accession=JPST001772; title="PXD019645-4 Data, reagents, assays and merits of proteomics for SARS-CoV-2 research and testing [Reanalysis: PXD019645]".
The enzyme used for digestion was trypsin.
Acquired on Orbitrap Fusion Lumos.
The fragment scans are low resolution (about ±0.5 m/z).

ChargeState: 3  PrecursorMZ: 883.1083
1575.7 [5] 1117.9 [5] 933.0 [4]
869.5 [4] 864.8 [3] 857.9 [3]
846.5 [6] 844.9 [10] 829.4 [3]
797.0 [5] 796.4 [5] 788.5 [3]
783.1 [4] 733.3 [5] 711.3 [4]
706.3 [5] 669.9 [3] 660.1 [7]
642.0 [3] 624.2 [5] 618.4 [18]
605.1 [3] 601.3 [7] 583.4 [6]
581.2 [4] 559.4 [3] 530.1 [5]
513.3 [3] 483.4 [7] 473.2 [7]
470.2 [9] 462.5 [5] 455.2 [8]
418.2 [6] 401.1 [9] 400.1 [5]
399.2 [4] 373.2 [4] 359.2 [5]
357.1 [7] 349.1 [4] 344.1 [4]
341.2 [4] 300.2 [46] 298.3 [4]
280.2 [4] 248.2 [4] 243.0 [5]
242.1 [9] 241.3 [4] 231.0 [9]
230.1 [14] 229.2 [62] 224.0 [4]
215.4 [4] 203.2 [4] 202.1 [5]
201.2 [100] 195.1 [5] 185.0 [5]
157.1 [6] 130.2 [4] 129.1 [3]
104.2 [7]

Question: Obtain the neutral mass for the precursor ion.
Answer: 2646.303 Da, calculated as (m/z − 1.00728) × 3.

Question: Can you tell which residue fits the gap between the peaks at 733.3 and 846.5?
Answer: Difference 113.2, in line with leucine or isoleucine (L/I) (residue mass 113.1).

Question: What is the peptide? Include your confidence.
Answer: DIALGMQTEIEEQDDILDRLTTK - 0.99

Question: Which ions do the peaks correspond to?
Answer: 104.2 is imm. M, 129.1 is y1-H2O, 201.2 is a2, 229.2 is b2, 248.2 is y2, 300.2 is b3, 349.1 is y3, 470.2 is b5, 583.4 is b6-H2O, 618.4 is y5, 711.3 is b7-H2O, 733.3 is y6, 788.5 is y13(2+), 844.9 is b15(2+) or y14(2+), 846.5 is y7, 1117.9 is y19(2+), 1575.7 is y13

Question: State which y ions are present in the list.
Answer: y2, y3, y5, y6, y7, y13 and y19.

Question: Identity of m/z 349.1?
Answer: The ion observed at m/z 349.1 is y3. It represents the last 3 residues (TTK), charge 1+.

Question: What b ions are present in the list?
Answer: b2, b3 and b5.

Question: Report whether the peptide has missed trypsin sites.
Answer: missed=1; after R19.